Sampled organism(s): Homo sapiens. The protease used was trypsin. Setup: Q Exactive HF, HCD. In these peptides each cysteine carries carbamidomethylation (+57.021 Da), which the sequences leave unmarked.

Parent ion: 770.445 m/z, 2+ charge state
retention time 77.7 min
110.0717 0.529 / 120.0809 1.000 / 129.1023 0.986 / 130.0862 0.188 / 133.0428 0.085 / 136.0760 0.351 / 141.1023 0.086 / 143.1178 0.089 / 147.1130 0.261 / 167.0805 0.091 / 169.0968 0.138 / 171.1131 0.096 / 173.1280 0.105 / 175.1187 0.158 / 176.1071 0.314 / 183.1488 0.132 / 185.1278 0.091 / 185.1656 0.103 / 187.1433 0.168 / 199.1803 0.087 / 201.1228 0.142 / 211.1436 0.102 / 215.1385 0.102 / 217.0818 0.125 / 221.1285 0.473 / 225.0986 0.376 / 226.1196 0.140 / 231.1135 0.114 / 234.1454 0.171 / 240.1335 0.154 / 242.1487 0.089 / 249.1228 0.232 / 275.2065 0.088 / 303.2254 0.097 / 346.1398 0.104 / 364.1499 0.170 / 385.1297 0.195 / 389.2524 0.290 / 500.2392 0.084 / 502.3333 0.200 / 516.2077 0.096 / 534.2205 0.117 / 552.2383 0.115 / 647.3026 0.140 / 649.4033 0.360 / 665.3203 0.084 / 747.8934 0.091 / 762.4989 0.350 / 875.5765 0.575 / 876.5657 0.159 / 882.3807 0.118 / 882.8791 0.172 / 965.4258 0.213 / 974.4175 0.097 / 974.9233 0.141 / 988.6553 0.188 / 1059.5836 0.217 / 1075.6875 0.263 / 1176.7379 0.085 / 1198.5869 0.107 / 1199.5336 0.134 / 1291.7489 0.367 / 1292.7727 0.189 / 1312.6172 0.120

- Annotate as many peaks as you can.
  * 120.0809 = Imm-F
* 129.1023 = y1-H2O
* 130.0862 = y1-NH3
* 147.1130 = y1
* 173.1280 = int. SI-CO
* 201.1228 = int. SI
* 217.0818 = int. TD
* 221.1285 = a2
* 231.1135 = b2-H2O
* 249.1228 = b2
* 275.2065 = y2
* 346.1398 = b3-H2O
* 364.1499 = b3
* 389.2524 = y3
* 502.3333 = y4
* 534.2205 = b5-H2O
* 552.2383 = b5
* 647.3026 = b6-H2O
* 649.4033 = y5
* 665.3203 = b6
* 762.4989 = y6
* 875.5765 = y7
* 988.6553 = y8
* 1075.6875 = y9
* 1176.7379 = y10
* 1291.7489 = y11

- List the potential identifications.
  * FTDTSIILFLNKK, very high, 99%

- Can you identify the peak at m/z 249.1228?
  Ion: b2. m/z: 249.1228. Corresponds to the first 2 residues (FT), charge 1+.

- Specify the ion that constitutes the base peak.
  You are looking at Imm-F at m/z 120.0809, which corresponds to the immonium ion of phenylalanine.